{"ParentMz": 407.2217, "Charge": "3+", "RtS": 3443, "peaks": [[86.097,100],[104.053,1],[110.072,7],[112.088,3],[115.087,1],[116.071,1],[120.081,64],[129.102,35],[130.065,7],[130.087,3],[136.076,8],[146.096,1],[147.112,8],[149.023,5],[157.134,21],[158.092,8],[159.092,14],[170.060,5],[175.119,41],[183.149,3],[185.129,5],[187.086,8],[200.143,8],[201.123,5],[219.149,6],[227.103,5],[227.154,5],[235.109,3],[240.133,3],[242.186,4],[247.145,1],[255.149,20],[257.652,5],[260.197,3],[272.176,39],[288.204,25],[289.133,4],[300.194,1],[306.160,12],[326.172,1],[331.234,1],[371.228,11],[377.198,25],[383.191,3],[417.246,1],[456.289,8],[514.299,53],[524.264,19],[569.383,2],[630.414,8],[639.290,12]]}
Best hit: LKEPLDFAMR 99%
Modifications: none | Formula: C55H90N14O15S | Monoisotopic mass: 1218.6431 Da | Backbone bonds with an ion: 7 of 9
Annotation: imm L/I 86.097, imm M 104.053, imm R-NH3 112.088, imm F 120.081, y1-NH3 158.092, y1 175.119, EP internal 227.103, b2 242.186, y2-NH3 289.133, y2 306.160, PLD internal 326.172, b3 371.228, y3 377.198, y4 524.264, y5 639.290

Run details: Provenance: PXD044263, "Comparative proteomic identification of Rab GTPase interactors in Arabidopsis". The sample is from Arabidopsis thaliana. Sample conditions: strain: Col-0; material: roots; treatment: naphthyl acetic acid; dose: 5 µM; time: 3 days after treatment (17 days growth); medium: 0.3x Murashige and Skoog, 1% sucrose, liquid; extract: anti-GFP co-immunoprecipitation of crosslinked microsomes. The proteins had been digested by trypsin. Instrument | Q Exactive.